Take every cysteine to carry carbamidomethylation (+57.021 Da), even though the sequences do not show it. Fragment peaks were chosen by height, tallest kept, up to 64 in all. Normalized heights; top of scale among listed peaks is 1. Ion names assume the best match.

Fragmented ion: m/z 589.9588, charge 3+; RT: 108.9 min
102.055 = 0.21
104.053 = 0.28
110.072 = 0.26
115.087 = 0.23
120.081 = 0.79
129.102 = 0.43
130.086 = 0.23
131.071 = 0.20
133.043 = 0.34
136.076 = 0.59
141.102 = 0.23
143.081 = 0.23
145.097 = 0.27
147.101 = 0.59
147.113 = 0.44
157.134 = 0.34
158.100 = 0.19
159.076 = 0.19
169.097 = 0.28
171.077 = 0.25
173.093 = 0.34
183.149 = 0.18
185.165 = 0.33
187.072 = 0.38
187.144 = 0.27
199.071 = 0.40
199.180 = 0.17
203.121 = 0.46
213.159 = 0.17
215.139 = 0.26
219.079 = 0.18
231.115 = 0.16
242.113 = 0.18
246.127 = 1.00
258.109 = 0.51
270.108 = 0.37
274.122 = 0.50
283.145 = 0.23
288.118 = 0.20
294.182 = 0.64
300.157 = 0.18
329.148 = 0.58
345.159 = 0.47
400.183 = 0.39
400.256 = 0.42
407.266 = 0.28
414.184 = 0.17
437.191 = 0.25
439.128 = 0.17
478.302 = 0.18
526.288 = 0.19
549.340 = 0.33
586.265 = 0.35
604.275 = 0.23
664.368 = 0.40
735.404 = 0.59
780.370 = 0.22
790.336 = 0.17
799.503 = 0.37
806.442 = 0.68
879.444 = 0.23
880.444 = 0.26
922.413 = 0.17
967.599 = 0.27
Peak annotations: 147.113 (y1+), 294.182 (y2+), 407.266 (y3+), 478.302 (y4+), 549.340 (y5+), 664.368 (y6+), 735.404 (y7+), 806.442 (y8+), 274.122 (b2+), 345.159 (b3+), 604.275 (b6+), 790.336 (b8+), 129.102 (y1-H2O+), 130.086 (y1-NH3+), 414.184 (b4-H2O+), 586.265 (b6-H2O+), 133.043 (a1+), 246.127 (a2+), 258.109 (AAD internal), 270.108 (TAD-H2O internal), 288.118 (TAD internal), 329.148 (AAAD internal), 120.081 (imm F)
Possible peptides:
- CLASATADTAAADAAIFK, 99%
PTMs: only the fixed ones | Elemental formula: C75H122N20O27S | Monoisotopic mass: 1766.8509 Da | Explained intensity: 47% | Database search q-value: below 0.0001 | Order taken from the database: C1-L2, S4-T6, A7-D8, T9-A10

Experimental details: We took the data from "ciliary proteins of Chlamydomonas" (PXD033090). The analysed material came from Chlamydomonas reinhardtii. Recorded for this sample: strain: 21gr (CC-1690, mt+); genotype: wild type; material: cilia. Proteolysis: trypsin. Instrument: Q Exactive HF, HCD.